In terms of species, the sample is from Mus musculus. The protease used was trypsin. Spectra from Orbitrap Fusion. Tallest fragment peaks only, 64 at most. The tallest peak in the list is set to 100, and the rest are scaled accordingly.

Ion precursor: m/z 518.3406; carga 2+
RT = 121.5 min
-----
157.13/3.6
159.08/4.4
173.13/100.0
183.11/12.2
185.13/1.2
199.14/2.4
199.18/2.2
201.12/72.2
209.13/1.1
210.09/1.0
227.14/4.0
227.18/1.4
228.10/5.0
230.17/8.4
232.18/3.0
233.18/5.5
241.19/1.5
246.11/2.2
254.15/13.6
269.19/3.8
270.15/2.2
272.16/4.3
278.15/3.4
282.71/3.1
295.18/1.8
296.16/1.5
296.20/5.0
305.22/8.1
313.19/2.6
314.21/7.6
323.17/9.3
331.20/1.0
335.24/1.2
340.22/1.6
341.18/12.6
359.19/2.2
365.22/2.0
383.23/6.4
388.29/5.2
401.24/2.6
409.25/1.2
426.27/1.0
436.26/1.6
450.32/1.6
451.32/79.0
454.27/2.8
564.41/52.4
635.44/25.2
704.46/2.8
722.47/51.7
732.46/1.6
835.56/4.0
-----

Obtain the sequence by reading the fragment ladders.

A precursor at m/z 518.3406 with charge 2+ means a neutral mass of 1034.667 Da.

In the y series, reading runs from the C-terminus and begins at water plus a proton (19.018):
y1 451.32: +432.30 = K(+304.21)
y2 564.41: +113.09 = L/I
y3 635.44: +71.03 = A
y4 722.47: +87.03 = S
y5 835.56: +113.09 = L/I
Delta mass, final y ion to intact peptide (MH+): 200.11 = maybe L/I + S, or T + V; order not shown

b series, read from the N-terminus, starting from a proton (1.007):
b2 201.12: +200.11 = maybe L/I + S, or T + V; order not shown
b3 314.21: +113.09 = L/I
b4 401.24: +87.03 = S
Delta (MH+ - H2O - last b): 616.42 = a gap (residues unknown)

Sequence with mass gaps: [200.11]LSALK[TMTpro]. Mass does not tell L from I, so L stands for either.

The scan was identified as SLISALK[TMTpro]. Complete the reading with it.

200.11: SL, 200.116 by calculation
Its calculated mass is 1034.666 Da, and the precursor gives 1034.667.

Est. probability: 0.98
What each peak is: 451.32 -> y1 | 564.41 -> y2 | 635.44 -> y3 | 722.47 -> y4 | 835.56 -> y5 | 201.12 -> b2 | 314.21 -> b3 | 401.24 -> b4 | 704.46 -> y4-H2O | 183.11 -> b2-H2O | 296.20 -> b3-H2O | 383.23 -> b4-H2O | 454.27 -> b5-H2O | 173.13 -> a2 | 157.13 -> AL-CO internal | 159.08 -> SA internal | 185.13 -> AL internal | 199.18 -> LI-CO internal | 227.18 -> LI internal | 254.15 -> ISA-H2O internal | 272.16 -> ISA internal | 305.22 -> whole tag